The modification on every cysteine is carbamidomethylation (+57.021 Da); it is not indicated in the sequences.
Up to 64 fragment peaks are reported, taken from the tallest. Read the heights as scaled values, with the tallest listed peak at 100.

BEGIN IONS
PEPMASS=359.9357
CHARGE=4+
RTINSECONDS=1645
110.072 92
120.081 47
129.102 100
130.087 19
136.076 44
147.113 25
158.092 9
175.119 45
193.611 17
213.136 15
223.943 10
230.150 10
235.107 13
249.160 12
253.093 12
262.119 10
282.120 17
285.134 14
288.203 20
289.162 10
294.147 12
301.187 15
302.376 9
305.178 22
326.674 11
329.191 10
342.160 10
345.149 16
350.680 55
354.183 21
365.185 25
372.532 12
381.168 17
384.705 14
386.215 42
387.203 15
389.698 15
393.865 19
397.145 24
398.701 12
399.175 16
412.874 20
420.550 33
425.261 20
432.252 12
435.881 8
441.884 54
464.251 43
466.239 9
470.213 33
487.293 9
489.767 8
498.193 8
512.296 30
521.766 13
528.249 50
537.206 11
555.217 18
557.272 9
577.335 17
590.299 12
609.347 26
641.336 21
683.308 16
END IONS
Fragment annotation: 147.11 y1 +K, 294.15 y2 +M(+15.99), 365.19 y3 +A, 528.25 y4 +Y, 641.34 y5 +L, 464.25 y8++ +TGK, 521.77 y9++ +D, 590.30 y10++ +H, 393.87 y10+++, 412.87 y11+++ +G, 441.88 y12+++ +S, 398.70 b8++, 129.10 y1-H2O, 130.09 y1-NH3, 301.19 y3-CH4SO, 577.34 y5-CH4SO, 432.25 y8-CH4SO++, 489.77 y9-CH4SO++, 389.70 b8-H2O++, 230.15 a3, 282.12 internal SGH, 397.15 internal SGHD, 110.07 immonium H, 136.08 immonium Y
Putative IDs: {"ISGHDTGKLYAM(+15.99)K": 0.99}
PTMs: oxidation on M12
Mass error: +0.5 ppm
Explained intensity: 48%
Protein match: Ribosomal protein S6 kinase alpha-5 (RPS6KA5, O75582)
Protein's organism: Homo sapiens
Order not fixed by the main ion series: T6-K8

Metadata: The sample is from Homo sapiens. Experimental condition: material: cultured breast cancer cells. Proteolytic enzyme: trypsin. Fragmentation method: HCD.